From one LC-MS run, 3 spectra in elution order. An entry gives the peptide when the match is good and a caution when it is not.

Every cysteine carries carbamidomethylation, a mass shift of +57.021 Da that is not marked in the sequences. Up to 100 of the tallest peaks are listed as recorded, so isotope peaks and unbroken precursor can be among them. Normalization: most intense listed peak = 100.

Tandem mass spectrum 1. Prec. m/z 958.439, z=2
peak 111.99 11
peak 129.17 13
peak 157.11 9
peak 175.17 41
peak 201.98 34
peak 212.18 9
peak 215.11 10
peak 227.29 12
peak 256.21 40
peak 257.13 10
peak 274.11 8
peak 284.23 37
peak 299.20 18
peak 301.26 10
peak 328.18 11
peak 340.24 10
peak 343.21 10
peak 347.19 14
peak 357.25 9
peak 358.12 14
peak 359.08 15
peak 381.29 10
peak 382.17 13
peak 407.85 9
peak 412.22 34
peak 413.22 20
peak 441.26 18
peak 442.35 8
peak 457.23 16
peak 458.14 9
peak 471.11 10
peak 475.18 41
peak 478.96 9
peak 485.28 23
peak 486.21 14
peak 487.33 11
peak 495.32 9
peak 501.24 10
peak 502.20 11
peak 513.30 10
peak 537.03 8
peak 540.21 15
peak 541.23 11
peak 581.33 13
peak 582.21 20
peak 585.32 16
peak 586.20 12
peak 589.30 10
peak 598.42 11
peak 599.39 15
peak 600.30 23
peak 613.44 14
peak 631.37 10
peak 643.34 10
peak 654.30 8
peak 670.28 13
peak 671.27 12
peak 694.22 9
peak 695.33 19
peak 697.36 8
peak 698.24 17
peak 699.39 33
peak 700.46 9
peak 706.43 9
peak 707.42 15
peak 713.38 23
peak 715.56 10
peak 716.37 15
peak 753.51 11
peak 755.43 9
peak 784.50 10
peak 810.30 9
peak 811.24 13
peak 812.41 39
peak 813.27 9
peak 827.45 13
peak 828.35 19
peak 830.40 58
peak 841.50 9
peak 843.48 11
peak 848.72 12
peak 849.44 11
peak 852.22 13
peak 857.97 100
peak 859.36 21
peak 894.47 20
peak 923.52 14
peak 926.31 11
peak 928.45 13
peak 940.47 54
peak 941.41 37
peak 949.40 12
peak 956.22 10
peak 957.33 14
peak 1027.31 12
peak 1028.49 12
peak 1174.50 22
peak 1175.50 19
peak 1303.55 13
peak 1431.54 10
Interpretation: SNPWQQ[Deamidated]FAETHNKGDR
Certainty: low, 45%
Other candidates: SNPWQQFAETHN[Deamidated]KGDR (low, 40%); something else (very low, 15%)
Fragment assignments, taking the likeliest candidate:
157.11	y1-H2O
175.17	y1
201.98	b2
299.20	b3
347.19	y3
457.23	a4 or y4-H2O
475.18	y4
478.96	y8²⁺
485.28	b4
585.32	a5
589.30	y5
613.44	b5
716.37	y12²⁺
827.45	y7
857.97	y14²⁺
949.40	p-H2O²⁺
1027.31	y9
1174.50	y10
1175.50	y10 13C
1303.55	y11
1431.54	y12

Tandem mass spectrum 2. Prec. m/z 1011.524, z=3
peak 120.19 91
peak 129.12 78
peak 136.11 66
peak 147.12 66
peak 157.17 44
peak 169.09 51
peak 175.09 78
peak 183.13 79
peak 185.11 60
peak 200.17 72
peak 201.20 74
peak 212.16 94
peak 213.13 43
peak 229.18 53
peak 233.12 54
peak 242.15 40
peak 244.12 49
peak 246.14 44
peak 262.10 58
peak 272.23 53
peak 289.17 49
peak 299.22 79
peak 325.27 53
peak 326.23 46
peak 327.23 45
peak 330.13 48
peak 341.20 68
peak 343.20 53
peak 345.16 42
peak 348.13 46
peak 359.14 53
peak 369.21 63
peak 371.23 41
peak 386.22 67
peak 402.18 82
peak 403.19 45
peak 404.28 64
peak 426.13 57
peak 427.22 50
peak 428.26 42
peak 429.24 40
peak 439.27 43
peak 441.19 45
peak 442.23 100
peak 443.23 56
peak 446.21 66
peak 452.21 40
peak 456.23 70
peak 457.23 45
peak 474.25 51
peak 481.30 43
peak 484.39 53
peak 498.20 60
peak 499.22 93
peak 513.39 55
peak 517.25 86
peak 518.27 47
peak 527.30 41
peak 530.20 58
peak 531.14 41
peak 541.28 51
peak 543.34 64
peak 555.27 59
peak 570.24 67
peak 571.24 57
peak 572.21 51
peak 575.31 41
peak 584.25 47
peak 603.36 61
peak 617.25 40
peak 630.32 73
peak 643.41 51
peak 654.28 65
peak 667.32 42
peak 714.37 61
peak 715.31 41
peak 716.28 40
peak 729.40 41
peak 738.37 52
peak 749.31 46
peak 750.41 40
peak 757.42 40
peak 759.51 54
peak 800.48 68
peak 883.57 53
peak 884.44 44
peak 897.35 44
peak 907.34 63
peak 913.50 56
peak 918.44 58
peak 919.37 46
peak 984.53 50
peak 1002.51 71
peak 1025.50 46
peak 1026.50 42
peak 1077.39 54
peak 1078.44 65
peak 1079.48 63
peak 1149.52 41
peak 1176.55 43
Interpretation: KQAELPASAEFINNPLGTACGFALQLNR with an M+2 precursor
Certainty: very high, 98%
Theoretical neutral mass: 3029.5393 Da
Fragment assignments:
120.19	imm F
175.09	y1
229.18	a2 or b4²⁺
289.17	y2
402.18	y3
530.20	y4
570.24	b5
643.41	y5
667.32	b6
714.37	y6
738.37	b7
757.42	b14²⁺
759.51	y14²⁺
918.44	y8
1025.50	b10
1078.44	y9
1149.52	y10

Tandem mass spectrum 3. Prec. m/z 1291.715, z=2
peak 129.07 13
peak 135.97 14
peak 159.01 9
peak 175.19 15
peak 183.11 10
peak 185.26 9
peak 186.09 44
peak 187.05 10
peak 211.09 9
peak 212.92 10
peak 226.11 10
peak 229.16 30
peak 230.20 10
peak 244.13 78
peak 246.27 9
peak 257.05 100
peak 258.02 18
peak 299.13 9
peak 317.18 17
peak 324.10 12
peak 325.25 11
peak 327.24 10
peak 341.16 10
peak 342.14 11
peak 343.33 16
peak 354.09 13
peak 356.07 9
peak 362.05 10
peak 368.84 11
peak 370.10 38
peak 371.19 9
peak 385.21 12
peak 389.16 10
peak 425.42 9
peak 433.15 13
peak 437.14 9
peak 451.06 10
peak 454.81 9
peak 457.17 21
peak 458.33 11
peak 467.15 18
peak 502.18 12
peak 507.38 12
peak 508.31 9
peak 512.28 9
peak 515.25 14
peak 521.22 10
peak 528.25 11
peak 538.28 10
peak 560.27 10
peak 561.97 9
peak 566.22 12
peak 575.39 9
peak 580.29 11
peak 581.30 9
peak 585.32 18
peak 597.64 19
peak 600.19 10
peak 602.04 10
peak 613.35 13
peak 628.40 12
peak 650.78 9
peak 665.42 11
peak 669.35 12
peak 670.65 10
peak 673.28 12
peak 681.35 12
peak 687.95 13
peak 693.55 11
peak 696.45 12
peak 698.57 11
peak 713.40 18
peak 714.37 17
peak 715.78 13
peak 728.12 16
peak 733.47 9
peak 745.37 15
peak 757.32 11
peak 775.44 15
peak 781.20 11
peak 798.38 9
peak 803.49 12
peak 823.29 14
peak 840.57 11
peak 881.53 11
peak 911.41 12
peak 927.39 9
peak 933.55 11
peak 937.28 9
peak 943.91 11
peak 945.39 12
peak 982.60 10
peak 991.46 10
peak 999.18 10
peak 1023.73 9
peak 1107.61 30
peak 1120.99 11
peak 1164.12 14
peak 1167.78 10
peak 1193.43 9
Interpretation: NAALPILFAALLAEEPVEIQNVPK with a sodium ion in place of a proton (+21.982 Da) (unlocalised)
Certainty: high, 90%
Fragment assignments:
129.07	y1-H2O
186.09	b2
226.11	y2-H2O
229.16	a3
244.13	y2
257.05	b3
342.14	a4
343.33	y3
370.10	b4
371.19	b4 13C
457.17	y4
467.15	b5
580.29	b6
585.32	y5
665.42	a7
681.35	y6-NH3
693.55	b7
823.29	b8-NH3
840.57	b8
911.41	b9
982.60	b10
1023.73	y9

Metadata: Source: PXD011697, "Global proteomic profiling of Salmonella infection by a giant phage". The sample under study is from Salmonella phage SPN3US. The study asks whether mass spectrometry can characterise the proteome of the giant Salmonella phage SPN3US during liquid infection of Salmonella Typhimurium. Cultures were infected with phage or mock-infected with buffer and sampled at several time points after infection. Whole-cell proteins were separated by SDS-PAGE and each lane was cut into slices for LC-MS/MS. Sample details: material: cells; medium: M9CA medium with glucose. Proteins were subjected to digestion with trypsin. Analysis was carried out on Orbitrap Fusion Lumos. Fragment m/z values are accurate only to about 0.5.